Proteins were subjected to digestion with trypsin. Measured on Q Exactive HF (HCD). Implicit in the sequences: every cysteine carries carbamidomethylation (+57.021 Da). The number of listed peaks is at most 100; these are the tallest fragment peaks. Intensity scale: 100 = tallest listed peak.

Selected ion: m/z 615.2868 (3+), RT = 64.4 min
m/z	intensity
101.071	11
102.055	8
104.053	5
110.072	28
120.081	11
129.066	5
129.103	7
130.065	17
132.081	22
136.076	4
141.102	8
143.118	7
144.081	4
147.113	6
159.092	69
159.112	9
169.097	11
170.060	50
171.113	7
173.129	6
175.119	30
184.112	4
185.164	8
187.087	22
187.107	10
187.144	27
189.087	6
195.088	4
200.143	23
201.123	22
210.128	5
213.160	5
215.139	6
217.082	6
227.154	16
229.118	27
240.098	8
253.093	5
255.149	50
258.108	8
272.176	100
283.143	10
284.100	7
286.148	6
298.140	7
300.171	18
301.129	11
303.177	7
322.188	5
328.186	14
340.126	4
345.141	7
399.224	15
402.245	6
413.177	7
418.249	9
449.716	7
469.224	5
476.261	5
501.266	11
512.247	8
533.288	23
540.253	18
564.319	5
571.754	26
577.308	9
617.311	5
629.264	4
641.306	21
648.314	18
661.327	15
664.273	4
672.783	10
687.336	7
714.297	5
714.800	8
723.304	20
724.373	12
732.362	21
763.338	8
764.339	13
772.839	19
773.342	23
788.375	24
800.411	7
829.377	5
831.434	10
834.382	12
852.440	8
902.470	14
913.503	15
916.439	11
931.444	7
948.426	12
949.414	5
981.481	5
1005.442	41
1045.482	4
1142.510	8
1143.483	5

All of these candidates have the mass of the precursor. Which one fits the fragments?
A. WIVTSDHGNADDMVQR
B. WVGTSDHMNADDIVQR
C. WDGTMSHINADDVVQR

Option A. Match counts for b and y ions: 17 for A, 4 for B and 5 for C.

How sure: 99%
Identified fragments: 101.071 -> Q immonium, 104.053 -> M immonium, 110.072 -> H immonium, 159.092 -> W immonium, 175.119 -> y1, 272.176 -> a2, 286.148 -> y2-NH3, 300.171 -> b2, 303.177 -> y2, 340.126 -> int(SDH), 402.245 -> y3, 533.288 -> y4, 571.754 -> y10++, 629.264 -> y11++, 648.314 -> y5, 664.273 -> y12-NH3++, 672.783 -> y12++, 714.297 -> y13-H2O++, 714.800 -> y13-NH3++, 723.304 -> y13++, 763.338 -> y6, 764.339 -> y14-NH3++, 772.839 -> y14++, 773.342 -> y14++ isotope, 829.377 -> y15++, 834.382 -> y7, 948.426 -> y8, 1005.442 -> y9, 1142.510 -> y10